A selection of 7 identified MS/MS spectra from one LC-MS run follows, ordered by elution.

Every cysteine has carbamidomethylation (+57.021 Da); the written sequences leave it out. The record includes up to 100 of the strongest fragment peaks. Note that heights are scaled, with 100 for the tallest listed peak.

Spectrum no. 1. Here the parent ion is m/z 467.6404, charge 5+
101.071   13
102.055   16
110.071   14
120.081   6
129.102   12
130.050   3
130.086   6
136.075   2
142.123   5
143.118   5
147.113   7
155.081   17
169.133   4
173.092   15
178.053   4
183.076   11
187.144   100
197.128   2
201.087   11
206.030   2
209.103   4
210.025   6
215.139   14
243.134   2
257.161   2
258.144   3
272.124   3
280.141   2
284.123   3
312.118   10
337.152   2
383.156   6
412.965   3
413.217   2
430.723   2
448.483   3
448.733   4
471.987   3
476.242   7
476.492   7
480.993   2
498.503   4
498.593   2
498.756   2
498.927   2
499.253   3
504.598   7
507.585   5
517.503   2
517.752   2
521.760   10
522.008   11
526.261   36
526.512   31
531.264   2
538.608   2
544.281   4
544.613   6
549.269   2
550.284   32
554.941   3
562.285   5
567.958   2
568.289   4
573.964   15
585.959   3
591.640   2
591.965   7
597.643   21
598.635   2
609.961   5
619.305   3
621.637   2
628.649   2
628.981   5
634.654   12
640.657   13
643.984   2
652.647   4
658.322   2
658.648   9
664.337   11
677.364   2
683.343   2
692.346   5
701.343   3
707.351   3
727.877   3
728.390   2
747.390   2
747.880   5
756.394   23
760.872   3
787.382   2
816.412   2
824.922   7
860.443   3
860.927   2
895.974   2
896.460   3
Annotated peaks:
ion	m/z
y1	147.113
y6	860.443
y6^2	430.723
y7^2	499.253
y10^2	677.364
y11^2	727.877
y12^2	756.394
y12^3	504.598
y13^2	824.922
y13^3	550.284
y14^3	573.964
y15^3	597.643
y16^3	640.657
y17^3	664.337
y18^3	707.351
b2	215.139
b16^3	598.635
y1-18	129.102
y1-17	130.086
y2-18	257.161
y2-17	258.144
y12-18^2	747.390
y12-17^2	747.880
y13-17^2	816.412
b2-18	197.128
a2	187.144
internal EA-28	173.092
internal EA-18	183.076
internal EA	201.087
internal AH	209.103
internal IE	243.134
internal AEA	272.124
internal AAH	280.141
Imm-Q	101.071
Imm-E	102.055
Imm-H	110.071
Imm-Y	136.075
Rank 1: TIEAEAAHGTVTRHYREHQK
Estimated confidence: secure, 99%
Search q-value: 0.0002 | Taxon: Homo sapiens | Precursor neutral mass: 2333.166 Da

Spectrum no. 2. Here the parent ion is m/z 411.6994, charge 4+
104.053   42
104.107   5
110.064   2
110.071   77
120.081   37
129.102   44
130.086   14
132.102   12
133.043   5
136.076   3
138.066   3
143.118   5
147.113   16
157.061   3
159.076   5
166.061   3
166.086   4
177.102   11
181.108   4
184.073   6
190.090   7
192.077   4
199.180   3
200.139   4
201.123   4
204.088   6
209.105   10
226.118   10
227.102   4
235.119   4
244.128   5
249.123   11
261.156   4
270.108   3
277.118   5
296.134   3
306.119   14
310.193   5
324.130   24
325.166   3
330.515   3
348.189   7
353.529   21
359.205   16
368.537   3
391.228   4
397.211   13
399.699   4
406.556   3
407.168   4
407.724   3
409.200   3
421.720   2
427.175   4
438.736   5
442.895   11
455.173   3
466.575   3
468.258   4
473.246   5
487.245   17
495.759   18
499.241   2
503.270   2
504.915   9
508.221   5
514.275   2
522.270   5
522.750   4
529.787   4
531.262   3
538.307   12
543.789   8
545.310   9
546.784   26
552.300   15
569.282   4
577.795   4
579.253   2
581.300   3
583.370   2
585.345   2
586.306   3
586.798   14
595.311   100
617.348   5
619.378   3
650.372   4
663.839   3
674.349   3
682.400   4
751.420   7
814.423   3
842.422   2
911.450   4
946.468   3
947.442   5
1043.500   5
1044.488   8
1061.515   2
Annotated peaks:
ion	m/z
y1	147.113
y2	261.156
y3	348.189
y4	508.221
y5	579.253
y9^2	546.784
y10^2	595.311
y10^3	397.211
y11^2	663.839
y11^3	442.895
y12^3	466.575
y13^3	504.915
b4	455.173
y1-18	129.102
y1-17	130.086
y2-17	244.128
y3-17^2	166.086
y10-18^2	586.306
y10-17^2	586.798
a4	427.175
internal AH-28	181.108
internal AH	209.105
internal HP	235.119
internal DAH	324.130
internal PPRLFA	682.400
Imm-M	104.053
Imm-H	110.071
Imm-F	120.081
Imm-C(cam)	133.043
Rank 1: MDAHPPRLFACSNK
Estimated confidence: secure, 99%
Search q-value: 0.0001 | Precursor neutral mass: 1642.768 Da

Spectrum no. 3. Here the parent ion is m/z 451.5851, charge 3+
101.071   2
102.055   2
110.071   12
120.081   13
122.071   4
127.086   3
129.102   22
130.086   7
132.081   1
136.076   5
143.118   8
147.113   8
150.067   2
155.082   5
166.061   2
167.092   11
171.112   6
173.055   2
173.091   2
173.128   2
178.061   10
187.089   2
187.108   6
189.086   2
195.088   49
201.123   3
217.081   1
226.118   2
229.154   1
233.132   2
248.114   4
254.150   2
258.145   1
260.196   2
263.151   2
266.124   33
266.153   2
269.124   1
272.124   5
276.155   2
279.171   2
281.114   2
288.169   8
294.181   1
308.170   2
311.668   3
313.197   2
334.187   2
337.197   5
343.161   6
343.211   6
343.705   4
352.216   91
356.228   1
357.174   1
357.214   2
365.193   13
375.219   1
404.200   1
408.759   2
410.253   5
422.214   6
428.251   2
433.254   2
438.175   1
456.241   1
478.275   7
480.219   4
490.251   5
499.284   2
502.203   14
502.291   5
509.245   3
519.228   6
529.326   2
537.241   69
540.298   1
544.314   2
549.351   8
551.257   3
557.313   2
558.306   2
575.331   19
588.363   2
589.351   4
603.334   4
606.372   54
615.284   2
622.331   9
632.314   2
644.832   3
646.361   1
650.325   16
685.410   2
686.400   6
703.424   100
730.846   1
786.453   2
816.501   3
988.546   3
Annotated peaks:
ion	m/z
y1	147.113
y2	294.181
y4	549.351
y5	606.372
y6	703.424
y6^2	352.216
y7	816.501
y7^2	408.759
y10^2	544.314
b2	195.088
b3	266.124
b4	365.193
b5	422.214
b6	537.241
b6^2	269.124
b7	650.325
y1-18	129.102
y1-17	130.086
y3-17	433.254
y6-17	686.400
y6-17^2	343.705
b3-18	248.114
b5-18	404.200
b6-18	519.228
b7-18	632.314
a2	167.092
a4	337.197
a6	509.245
a7	622.331
internal PG-28	127.086
internal AV-28	143.118
internal PG	155.082
internal AV	171.112
internal GD	173.055
internal PGV	254.150
internal VGD	272.124
internal HAV	308.170
internal GVR	313.197
internal AVGD	343.161
internal PGVR	410.253
Imm-H	110.071
Imm-F	120.081
Rank 1: GHAVGDIPGVRFK
Estimated confidence: secure, 99%
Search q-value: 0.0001 | Taxon: Homo sapiens | Precursor neutral mass: 1351.733 Da

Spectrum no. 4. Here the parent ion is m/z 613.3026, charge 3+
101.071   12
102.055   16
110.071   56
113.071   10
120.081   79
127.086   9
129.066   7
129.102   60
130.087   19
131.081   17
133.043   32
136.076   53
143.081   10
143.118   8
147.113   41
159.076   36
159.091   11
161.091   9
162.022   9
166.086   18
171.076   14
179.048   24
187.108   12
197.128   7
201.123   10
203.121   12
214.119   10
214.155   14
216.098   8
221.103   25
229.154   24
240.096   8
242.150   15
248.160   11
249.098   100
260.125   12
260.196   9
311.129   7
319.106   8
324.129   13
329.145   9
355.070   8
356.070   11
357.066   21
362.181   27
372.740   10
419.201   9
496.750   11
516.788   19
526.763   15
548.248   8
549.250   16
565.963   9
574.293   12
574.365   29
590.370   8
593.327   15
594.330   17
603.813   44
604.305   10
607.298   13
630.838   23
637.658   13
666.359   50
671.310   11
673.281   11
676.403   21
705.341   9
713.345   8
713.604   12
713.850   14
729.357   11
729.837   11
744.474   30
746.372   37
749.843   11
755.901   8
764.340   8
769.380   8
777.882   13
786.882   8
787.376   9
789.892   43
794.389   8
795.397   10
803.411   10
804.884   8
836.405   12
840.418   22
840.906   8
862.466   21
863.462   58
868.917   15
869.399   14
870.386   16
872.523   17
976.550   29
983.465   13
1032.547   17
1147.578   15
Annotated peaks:
ion	m/z
y1	147.113
y2	248.160
y5	574.365
y7	744.474
y7^2	372.740
y9	872.523
y10	1032.547
y10^2	516.788
y11	1147.578
y11^2	574.293
y12^2	630.838
y13^2	666.359
y14^2	746.372
y15^2	789.892
y16^2	840.418
y17^2	868.917
b2	159.076
b3	260.125
y1-18	129.102
y1-17	130.087
b4-18	329.145
b16-18^2	786.882
a2	131.081
p-18^3	607.298
internal AGI	242.150
internal SCA	319.106
Imm-C(cam)	133.043
Rank 1: TGTSCALDCGAGIGRITK
Estimated confidence: secure, 99%
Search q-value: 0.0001 | Taxon: Homo sapiens | Precursor neutral mass: 1836.886 Da

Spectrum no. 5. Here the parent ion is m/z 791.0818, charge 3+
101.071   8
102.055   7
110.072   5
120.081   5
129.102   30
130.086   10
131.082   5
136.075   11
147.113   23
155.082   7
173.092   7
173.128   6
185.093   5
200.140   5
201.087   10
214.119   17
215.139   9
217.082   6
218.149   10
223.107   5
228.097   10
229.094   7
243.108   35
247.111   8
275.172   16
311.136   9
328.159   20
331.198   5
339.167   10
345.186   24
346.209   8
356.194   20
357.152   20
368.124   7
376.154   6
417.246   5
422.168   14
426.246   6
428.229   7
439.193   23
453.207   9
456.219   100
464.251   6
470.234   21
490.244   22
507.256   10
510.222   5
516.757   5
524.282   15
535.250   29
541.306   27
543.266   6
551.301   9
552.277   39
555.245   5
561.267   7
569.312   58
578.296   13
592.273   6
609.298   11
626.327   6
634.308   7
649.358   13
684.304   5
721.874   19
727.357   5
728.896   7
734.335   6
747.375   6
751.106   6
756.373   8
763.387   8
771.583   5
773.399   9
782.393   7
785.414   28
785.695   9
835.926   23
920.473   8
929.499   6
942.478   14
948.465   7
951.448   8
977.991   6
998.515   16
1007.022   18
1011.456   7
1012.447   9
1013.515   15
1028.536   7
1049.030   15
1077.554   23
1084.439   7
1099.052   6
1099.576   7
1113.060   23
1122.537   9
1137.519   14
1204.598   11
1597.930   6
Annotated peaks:
ion	m/z
y1	147.113
y2	218.149
y3	275.172
y4	346.209
y5	417.246
y10	929.499
y20^2	1007.022
b14^2	721.874
b16^2	835.926
b18^2	942.478
b19^2	977.991
b20^2	1013.515
b21^2	1049.030
b22^2	1077.554
b23^2	1113.060
y1-18	129.102
y1-17	130.086
y2-18	200.140
y20-17^2	998.515
b3-18	228.097
a2	131.082
p-17^3	785.414
internal AAA	214.119
internal NAAA	328.159
internal VNAA	356.194
Imm-Q	101.071
Rank 1: ASSLPGSLQRSRSDIDVNAAAGAK
Estimated confidence: probable, 90%
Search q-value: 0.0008 | Taxon: Homo sapiens | Precursor neutral mass: 2370.224 Da

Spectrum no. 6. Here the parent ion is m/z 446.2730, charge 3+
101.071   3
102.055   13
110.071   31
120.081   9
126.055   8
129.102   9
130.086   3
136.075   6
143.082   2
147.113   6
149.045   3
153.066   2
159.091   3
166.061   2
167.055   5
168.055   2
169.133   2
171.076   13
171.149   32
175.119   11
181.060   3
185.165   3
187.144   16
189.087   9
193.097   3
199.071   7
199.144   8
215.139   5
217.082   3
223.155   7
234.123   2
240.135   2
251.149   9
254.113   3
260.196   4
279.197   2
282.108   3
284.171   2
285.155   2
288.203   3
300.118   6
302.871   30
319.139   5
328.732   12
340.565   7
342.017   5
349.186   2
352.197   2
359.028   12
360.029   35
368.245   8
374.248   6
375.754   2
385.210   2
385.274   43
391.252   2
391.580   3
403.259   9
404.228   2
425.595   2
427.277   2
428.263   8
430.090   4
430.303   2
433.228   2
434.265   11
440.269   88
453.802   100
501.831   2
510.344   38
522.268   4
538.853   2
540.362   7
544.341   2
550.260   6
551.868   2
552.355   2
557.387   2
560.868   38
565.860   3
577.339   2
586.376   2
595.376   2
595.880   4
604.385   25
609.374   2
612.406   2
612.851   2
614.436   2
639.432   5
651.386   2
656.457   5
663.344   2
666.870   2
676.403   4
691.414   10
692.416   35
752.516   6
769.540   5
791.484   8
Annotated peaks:
ion	m/z
y1	175.119
y2	288.203
y4	557.387
y4^2	279.197
y5	656.457
y5^2	328.732
y6	769.540
y6^2	385.274
y7^2	453.802
y8^2	510.344
y8^3	340.565
y9^2	560.868
y9^3	374.248
y10^2	604.385
y10^3	403.259
b2	217.082
y3-17	427.277
y4-17	540.362
y5-17	639.432
y6-17	752.516
y8-17^2	501.831
y9-18^2	551.868
y9-17^2	552.355
y10-18^2	595.376
b2-18	199.071
b3-18	300.118
b5-18	550.260
b6-18	663.344
a1	102.055
a2	189.087
p-18^3	440.269
internal TL-28	187.144
internal TL	215.139
internal LH-28	223.155
internal LH	251.149
internal TLH	352.197
Imm-H	110.071
Rank 1: ESTLHLVLRLR
Estimated confidence: secure, 99%
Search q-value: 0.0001 | Precursor neutral mass: 1335.797 Da

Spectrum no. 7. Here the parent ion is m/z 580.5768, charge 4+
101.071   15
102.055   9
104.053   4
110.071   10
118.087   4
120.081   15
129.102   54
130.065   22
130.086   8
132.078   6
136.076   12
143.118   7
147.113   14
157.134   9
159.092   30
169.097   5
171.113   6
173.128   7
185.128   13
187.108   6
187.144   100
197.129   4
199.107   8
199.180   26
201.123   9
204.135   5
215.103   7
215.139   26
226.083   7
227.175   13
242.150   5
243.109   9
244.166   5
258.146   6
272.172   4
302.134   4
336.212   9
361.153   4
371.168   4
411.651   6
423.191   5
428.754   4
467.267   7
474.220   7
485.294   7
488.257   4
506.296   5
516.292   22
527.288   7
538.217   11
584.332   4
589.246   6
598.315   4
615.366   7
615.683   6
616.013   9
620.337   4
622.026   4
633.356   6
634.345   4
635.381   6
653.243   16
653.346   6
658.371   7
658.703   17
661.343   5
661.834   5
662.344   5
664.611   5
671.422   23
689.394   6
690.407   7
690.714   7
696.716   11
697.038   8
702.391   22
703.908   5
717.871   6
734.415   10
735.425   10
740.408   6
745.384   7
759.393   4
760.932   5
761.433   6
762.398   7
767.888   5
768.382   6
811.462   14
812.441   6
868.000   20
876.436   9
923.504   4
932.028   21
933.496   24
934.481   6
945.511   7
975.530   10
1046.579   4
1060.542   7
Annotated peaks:
ion	m/z
y1	147.113
y6	671.422
y6^2	336.212
y11^2	635.381
y12^2	703.908
y13^2	760.932
y14^2	811.462
y15^2	868.000
y16^2	932.028
y18^3	702.391
b2	215.139
y1-18	129.102
y1-17	130.086
y16-17^2	923.504
b2-18	197.129
b13-18^2	759.393
a2	187.144
internal NQQ	371.168
Imm-Q	101.071
Imm-E	102.055
Imm-H	110.071
y13^2 isotope	761.433
Rank 1: TLNQQLTNHIRESLPALRSK
Estimated confidence: probable, 90%
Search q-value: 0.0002 | Taxon: Homo sapiens | Precursor neutral mass: 2318.278 Da

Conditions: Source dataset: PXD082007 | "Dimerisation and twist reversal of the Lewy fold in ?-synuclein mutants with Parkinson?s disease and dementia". The sample was prepared from Homo sapiens. Experimental condition: material: brain; extract: sarkosyl-insoluble fraction; method: label-free LC-MS/MS, Q Exactive Plus. Digest: trypsin. Precursor fragmentation: HCD.